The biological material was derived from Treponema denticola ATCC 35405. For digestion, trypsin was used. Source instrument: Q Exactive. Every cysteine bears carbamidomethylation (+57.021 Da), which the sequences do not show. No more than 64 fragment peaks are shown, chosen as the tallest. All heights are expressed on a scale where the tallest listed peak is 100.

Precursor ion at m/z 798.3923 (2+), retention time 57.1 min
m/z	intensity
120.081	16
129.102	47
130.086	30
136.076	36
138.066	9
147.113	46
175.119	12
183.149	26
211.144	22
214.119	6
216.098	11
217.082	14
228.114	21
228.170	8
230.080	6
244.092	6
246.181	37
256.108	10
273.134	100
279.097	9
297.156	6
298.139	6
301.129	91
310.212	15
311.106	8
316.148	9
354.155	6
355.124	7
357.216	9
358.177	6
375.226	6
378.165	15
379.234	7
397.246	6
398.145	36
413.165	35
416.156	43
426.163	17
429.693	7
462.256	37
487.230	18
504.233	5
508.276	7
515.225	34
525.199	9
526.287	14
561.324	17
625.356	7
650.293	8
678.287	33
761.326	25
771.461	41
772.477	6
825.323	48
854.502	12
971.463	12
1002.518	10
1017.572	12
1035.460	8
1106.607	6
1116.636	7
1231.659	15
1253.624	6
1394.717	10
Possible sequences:
1. HYDVYM(ox)PLVSEVK | 99%
PTMs: oxidation on M6
Chemical formula: C73H110N16O22S
Error: -0.1 ppm
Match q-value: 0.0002
From protein: Oligopeptidase F (pepF, Q73JD6)
Position in protein: 327-339
Organism: Treponema denticola
Stretches of unproven order: H1-Y2, P7-L8
Marked peaks: 129.102: y1-H2O | 130.086: y1-NH3 | 136.076: imm(Y) | 147.113: y1 | 183.149: PL-CO internal | 211.144: PL internal | 217.082: SE internal | 228.170: y2-H2O | 246.181: y2 | 273.134: a2 | 279.097: YD internal | 298.139: VSE-H2O internal | 301.129: b2 | 310.212: PLV internal | 311.106: YM(ox) internal | 316.148: VSE internal | 357.216: y3-H2O | 358.177: M(ox)PL internal | 375.226: y3 | 378.165: YDV internal | 397.246: PLVS internal | 398.145: b3-H2O | 413.165: b6++ | 416.156: b3 | 462.256: y4 | 487.230: a4 | 515.225: b4 | 525.199: DVYM(ox) internal | 526.287: PLVSE internal | 561.324: y5 | 625.356: PLVSEV internal | 650.293: a5 | 678.287: b5 | 761.326: b6-CH4SO | 771.461: y7 | 825.323: b6 | 854.502: y8-CH4SO | 971.463: b8-CH4SO | 1035.460: b8 | 1116.636: y10-CH4SO | 1231.659: y11-CH4SO | 1394.717: y12-CH4SO